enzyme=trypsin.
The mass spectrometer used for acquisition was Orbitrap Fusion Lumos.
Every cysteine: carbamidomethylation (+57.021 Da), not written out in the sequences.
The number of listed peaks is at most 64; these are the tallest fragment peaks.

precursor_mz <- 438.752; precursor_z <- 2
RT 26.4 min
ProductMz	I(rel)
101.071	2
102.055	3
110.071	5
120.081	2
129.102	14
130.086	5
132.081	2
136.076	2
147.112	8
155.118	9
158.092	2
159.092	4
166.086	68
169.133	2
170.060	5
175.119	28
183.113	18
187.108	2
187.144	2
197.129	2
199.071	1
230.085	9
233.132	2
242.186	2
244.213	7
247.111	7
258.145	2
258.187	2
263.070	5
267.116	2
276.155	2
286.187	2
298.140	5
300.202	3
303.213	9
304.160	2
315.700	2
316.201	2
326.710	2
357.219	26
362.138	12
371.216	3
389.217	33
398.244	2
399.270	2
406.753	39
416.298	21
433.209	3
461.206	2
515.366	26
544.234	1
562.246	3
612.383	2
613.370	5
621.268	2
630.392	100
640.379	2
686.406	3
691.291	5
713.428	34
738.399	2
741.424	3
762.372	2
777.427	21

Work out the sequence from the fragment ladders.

In neutral form, the 2+ precursor at m/z 438.752 has a mass of 875.489 Da.

y-ion series, C-terminus onward, starting at 19.018 (water plus a proton):
y1 175.119: +156.101 = R
y2 303.213: +128.094 = K
y3 416.298: +113.085 = L/I
y4 515.366: +99.068 = V
y5 630.392: +115.026 = D
y6 777.427: +147.035 = M(+15.99)
Subtract the last y ion from the whole peptide (MH+): 99.07 = V

The b series is read from the N-terminus and starts from a proton (1.007):
b2 247.111: +246.104 = tentatively M(+15.99) + V, order unknown
b3 362.138: +115.027 = D
b4 461.206: +99.068 = V
From the final b ion to the whole peptide (MH+ minus water): 397.28 = an open gap

We match the spectrum to VM(+15.99)DVLKR, calculated mass 875.490 Da. Telling L from I takes more than these masses.

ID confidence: 0.99
Peak assignments:
  158.092 y1-NH3
  175.119 y1
  183.113 b2-CH4SO
  242.186 LK internal
  247.111 b2
  258.187 y4^2+
  263.070 M(+15.99)D internal
  286.187 y2-NH3
  298.140 b3-CH4SO
  303.213 y2
  315.700 y5^2+
  357.219 y6-CH4SO^2+
  362.138 b3
  389.217 y6^2+
  399.270 y3-NH3
  406.753 prec-CH4SO^2+
  416.298 y3
  433.209 a4
  461.206 b4
  515.366 y4
  612.383 y5-H2O
  613.370 y5-NH3
  630.392 y5
  713.428 y6-CH4SO
  777.427 y6